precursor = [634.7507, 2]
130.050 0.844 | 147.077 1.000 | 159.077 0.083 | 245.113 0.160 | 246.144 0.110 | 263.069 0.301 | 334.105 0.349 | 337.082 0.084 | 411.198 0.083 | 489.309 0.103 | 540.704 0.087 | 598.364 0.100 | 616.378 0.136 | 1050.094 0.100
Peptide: M(ox)DASQEETDVQ - likely, 80%
Precursor neutral mass: 1267.487 Da
Interpreted peaks:
ion	m/z
y1-NH3	130.050
y1	147.077
internal AS	159.077
y2	246.144
b2	263.069
b3	334.105

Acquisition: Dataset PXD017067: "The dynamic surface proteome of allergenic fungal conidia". Conditions of this sample: material: resting conidia. Digestion of the proteins employed trypsin. Analysis was carried out on Q Exactive.